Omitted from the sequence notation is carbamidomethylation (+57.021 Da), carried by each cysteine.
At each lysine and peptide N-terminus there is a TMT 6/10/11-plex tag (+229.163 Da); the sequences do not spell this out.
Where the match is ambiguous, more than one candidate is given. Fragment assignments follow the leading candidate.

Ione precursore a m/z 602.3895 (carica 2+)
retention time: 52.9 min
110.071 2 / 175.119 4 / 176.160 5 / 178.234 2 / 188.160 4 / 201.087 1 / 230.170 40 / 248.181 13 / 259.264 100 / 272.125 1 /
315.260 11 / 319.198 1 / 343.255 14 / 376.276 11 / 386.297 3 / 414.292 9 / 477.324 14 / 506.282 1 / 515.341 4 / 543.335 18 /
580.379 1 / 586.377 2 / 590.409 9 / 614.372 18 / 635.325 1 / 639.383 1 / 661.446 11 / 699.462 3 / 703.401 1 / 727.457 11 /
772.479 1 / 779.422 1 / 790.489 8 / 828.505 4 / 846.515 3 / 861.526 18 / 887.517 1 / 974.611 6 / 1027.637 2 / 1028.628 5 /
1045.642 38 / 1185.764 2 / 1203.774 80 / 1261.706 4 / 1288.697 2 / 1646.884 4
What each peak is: 230.170 intact tag, 272.125 internal-AEA, 315.260 a1+, 343.255 b1+, 376.276 y1+, 386.297 a2+, 414.292 b2+, 477.324 y2+, 515.341 a3+, 543.335 b3+, 586.377 a4+, 590.409 y3+, 614.372 b4+, 661.446 y4+, 699.462 a5+, 727.457 b5+, 772.479 y5-H2O+, 790.489 y5+, 828.505 b6+, 861.526 y6+, 1203.774 p+
Hits:
#1 LAEALTK (confident)
PTMs: only the fixed ones
Elemental formula: C49[13C]8H100N10[15N]2O15
Mass error: +0.4 ppm
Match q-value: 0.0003
Observed mass: 1202.764 Da

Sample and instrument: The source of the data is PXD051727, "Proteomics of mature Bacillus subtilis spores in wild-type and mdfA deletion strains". The sample was prepared from Bacillus subtilis PY79. Recorded for this sample: strain: PY79; material: mature spores; extract: high pH reversed-phase peptide fraction; fraction: 5. Digest: trypsin. MS used: Orbitrap Fusion.